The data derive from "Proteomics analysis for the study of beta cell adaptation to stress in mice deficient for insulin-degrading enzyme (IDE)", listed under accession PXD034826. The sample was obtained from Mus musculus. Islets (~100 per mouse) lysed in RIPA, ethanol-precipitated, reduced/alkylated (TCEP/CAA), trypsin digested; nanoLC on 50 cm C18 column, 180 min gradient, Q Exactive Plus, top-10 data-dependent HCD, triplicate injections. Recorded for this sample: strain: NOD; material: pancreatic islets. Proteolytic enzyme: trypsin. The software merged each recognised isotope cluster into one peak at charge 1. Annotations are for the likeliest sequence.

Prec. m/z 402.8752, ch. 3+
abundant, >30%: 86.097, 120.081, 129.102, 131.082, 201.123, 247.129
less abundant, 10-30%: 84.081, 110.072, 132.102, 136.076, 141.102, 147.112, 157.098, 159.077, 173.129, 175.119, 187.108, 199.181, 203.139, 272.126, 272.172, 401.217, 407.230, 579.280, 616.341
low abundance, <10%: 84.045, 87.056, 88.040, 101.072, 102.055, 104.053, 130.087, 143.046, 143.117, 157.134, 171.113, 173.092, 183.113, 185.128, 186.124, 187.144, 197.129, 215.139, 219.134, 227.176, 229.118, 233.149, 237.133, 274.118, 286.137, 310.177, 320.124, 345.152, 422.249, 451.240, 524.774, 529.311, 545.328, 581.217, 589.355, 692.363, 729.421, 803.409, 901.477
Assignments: y1+ +R 175.12, y3+ +PE 401.22, y4+ +K 529.31, y5+ +S 616.34, y6+ +L 729.42, y8+ +GD 901.48, y8++ 451.24, y9++ +F 524.77, b2+ +SA 159.08, b4-H2O+ 345.15, a2+ 131.08, GDL internal 286.14, FGD internal 320.12, imm E-H2O 84.05, imm K-NH3 84.08, imm L/I 86.10, imm D 88.04, imm E 102.06, imm F 120.08
Plausible peptides:
1) SAFGDLSKPER: fairly confident
Elemental formula: C52H83N15O18
Calculated monoisotopic mass: 1205.6041 Da
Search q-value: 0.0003
Protein: Endoplasmic reticulum resident protein 44 (Erp44, Q9D1Q6)
Organism: Mus musculus
Observed mass: 1205.604 Da
Peptide ends: one end was not made by the enzyme
Stretches of unproven order: S1-A2, G4-D5, P9-E10